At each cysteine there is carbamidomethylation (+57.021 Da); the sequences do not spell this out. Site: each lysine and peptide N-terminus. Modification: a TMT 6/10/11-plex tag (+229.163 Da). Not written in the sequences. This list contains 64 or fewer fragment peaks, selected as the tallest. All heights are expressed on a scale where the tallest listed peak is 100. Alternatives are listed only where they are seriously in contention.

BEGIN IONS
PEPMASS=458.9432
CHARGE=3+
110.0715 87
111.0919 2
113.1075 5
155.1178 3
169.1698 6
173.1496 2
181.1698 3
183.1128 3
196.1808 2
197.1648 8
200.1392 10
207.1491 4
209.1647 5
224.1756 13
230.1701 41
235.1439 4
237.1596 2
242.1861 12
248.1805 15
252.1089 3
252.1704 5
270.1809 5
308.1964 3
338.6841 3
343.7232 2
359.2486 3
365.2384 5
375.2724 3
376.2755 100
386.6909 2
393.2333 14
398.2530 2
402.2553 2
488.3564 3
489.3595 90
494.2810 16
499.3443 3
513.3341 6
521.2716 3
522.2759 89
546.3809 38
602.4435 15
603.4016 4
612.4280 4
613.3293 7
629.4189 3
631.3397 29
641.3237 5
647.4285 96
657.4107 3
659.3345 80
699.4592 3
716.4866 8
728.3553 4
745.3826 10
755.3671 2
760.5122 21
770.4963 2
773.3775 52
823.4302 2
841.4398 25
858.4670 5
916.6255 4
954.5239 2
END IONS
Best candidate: YEHNILK
Probability correct: 0.99
Chemical formula: C58[13C]8H105N13[15N]2O16 | Mass error: +0.4 ppm | Share of listed intensity explained: 64% | Backbone bonds with an ion: 6 of 6 | Protein match: D-alanine--D-alanine ligase (ddl, P63891) | Residues: 158-164 | Protein's organism: Staphylococcus aureus | Precursor neutral mass: 1373.808 Da
Annotated peaks:
  110.0715 imm. H
  230.1701 cleaved tag
  252.1089 internal HN
  359.2486 y1-NH3
  365.2384 a1
  376.2755 y1
  393.2333 b1
  489.3595 y2
  494.2810 a2
  522.2759 b2
  602.4435 y3
  631.3397 a3
  641.3237 b3-H2O
  659.3345 b3
  699.4592 y4-NH3
  716.4866 y4
  745.3826 a4
  755.3671 b4-H2O
  773.3775 b4

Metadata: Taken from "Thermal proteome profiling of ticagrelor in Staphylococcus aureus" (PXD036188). The sample comes from Staphylococcus aureus. Sample conditions: tmt mix: ticagrelor doses and temperatures (2D thermal proteome profiling). The digesting enzyme was trypsin. MS/MS acquired on Q Exactive.